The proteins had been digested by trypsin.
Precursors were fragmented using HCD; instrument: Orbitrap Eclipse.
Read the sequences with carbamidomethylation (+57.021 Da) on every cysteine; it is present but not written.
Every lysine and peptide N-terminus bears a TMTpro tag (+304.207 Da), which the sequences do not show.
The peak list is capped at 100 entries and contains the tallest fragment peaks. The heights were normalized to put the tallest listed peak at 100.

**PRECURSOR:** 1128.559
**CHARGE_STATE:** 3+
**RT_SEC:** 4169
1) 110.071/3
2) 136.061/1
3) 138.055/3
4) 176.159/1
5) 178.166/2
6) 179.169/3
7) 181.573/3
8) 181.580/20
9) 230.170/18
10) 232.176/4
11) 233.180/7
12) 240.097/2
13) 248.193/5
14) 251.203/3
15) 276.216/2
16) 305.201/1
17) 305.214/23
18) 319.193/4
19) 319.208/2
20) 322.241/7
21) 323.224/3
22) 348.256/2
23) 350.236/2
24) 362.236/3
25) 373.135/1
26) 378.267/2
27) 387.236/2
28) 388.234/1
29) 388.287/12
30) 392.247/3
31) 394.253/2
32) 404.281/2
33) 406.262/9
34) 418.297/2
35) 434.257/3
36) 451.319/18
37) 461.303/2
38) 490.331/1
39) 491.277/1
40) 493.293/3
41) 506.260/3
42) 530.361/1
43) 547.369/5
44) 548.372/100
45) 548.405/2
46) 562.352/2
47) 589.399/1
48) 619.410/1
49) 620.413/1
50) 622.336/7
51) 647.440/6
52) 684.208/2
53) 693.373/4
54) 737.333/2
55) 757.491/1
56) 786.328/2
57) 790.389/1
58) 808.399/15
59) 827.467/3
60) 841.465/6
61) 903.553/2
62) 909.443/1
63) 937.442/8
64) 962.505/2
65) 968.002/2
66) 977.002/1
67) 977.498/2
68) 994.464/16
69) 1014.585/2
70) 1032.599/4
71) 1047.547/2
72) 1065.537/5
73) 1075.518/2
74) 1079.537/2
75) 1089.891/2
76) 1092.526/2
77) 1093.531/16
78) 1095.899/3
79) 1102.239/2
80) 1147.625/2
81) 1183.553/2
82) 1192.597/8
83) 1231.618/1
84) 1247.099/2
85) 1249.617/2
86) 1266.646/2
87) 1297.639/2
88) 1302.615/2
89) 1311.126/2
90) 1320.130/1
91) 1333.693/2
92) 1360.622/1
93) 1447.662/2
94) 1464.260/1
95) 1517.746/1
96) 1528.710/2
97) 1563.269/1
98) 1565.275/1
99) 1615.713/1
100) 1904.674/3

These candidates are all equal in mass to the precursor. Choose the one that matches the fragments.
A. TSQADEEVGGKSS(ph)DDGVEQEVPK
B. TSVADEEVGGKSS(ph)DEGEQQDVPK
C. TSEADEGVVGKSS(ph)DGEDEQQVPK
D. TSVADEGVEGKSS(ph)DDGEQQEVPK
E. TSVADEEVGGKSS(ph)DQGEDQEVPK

It is C, TSEADEGVVGKSS(ph)DGEDEQQVPK. Ion matches (b and y): 5 for A, 12 for B, 19 for C, 11 for D and 10 for E.

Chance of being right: 85%
Could also be: TSEADEGVVGKS(ph)SDGEDEQQVPK, 10%
Fragment ions for the first candidate: y1 at 451.319, y2 at 548.372, y3 at 647.440, y5 at 903.553, y6 at 1032.599, y7 at 1147.625, y9 at 1333.693, y11 at 1615.713, b1 at 406.262, b2 at 493.293, b3 at 622.336, b4 at 693.373, b5 at 808.399, b6 at 937.442, b7 at 994.464, b8 at 1093.531, b9 at 1192.597, b10 at 1249.617, b11^2 at 841.465, y2-18 at 530.361, y4-18 at 757.491, y6-18 at 1014.585, y11-98 at 1517.746, y14-98^2 at 1047.547, b5-18 at 790.389, b8-18 at 1075.518, b10-18 at 1231.618, b14-98^2 at 977.002, b20-98^2 at 1320.130, a1 at 378.267, a6 at 909.443, a8 at 1065.537, precursor-98^3 at 1095.899, int. DEQ at 373.135, int. GK at 490.331, int. VGK at 589.399, whole tag at 305.214, b14-98^2 iso1 at 977.498